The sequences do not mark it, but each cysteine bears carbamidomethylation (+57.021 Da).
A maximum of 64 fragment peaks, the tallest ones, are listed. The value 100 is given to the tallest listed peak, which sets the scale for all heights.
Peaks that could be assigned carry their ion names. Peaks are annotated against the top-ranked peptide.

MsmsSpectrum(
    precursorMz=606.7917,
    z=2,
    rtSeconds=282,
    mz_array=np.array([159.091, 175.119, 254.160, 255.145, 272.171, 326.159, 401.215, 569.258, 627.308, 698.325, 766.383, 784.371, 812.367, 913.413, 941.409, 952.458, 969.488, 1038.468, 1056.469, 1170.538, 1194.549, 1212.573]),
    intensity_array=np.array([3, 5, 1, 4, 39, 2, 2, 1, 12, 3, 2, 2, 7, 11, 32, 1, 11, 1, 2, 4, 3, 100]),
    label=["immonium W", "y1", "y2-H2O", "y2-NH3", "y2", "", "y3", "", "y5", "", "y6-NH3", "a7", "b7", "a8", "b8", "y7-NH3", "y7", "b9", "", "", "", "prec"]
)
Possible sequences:
1. GGEWRPEEPR - 99%
Mods: none
Theoretical neutral mass: 1211.5683 Da
Backbone bonds with an ion: 5 of 9
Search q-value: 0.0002
Measured neutral mass: 1211.569 Da
Order not fixed by the main ion series: G1-E3, W4-R5, P6-E7

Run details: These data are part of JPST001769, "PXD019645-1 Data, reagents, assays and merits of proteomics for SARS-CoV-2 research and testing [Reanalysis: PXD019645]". Proteolytic enzyme: trypsin. Spectrometer: Orbitrap Fusion Lumos.